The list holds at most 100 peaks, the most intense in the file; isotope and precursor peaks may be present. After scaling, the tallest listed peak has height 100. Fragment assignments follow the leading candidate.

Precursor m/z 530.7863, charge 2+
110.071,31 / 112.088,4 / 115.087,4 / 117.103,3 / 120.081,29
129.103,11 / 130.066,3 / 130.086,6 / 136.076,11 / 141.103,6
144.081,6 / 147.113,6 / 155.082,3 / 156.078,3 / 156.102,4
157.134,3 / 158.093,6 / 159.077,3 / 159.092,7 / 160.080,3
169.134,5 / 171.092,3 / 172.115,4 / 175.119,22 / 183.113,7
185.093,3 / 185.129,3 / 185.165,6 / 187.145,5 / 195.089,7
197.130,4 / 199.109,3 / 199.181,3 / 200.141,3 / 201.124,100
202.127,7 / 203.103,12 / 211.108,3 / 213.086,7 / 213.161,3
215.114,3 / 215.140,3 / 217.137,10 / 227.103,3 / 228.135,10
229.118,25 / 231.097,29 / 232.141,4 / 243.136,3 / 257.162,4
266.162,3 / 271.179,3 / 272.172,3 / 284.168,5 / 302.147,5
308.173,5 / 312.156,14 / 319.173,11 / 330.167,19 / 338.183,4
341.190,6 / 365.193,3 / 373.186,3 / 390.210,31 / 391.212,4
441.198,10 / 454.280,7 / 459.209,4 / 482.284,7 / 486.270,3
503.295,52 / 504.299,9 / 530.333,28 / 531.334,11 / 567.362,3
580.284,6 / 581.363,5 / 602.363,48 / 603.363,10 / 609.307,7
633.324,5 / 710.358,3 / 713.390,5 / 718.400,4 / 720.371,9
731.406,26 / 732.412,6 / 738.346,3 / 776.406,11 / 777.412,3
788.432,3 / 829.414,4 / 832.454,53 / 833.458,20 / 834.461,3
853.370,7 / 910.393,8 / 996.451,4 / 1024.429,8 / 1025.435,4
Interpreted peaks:
mz,ion
175.119,y1 +R
232.141,y2 +G
319.173,y3 +S
390.210,y4 +A
503.295,y5 +I
602.363,y6 +V
731.406,y7 +E
832.454,y8 +T
229.118,b2 +DI
330.167,b3 +T
459.209,b4 +E
158.093,y1-NH3
215.114,y2-NH3
302.147,y3-NH3
373.186,y4-NH3
486.270,y5-NH3
713.390,y7-H2O
211.108,b2-H2O
312.156,b3-H2O
441.198,b4-H2O
201.124,a2
157.134,IA-CO internal
159.077,AS internal
185.129,IA internal
185.165,VI-CO internal
187.145,IT-CO internal
197.130,IT-H2O internal
203.103,TE-CO internal
213.086,TE-H2O internal
213.161,VI internal
215.140,IT internal
231.097,TE internal
112.088,immonium R-NH3
202.127,a2 M+1
391.212,y4 M+1
504.299,y5 M+1
603.363,y6 M+1
732.412,y7 M+1
833.458,y8 M+1
834.461,y8 M+2
Match: DITEVIASGR - confident, 99%
Mass error: +1.9 ppm
Matched intensity: 60%
Cleavages seen: 8 of 9
Residues the ladder does not order: D1-I2

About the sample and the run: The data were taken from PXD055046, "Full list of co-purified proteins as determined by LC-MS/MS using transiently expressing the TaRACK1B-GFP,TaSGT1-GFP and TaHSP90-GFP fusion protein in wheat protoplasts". Source species: Triticum aestivum. Sample conditions: material: protoplasts; genotype: transient expression of TaSGT1-GFP; treatment: bait TaSGT1-GFP; time: 16 h after transfection; extract: immunoprecipitation eluate. Proteolysis: trypsin. Peptide fragmentation: HCD.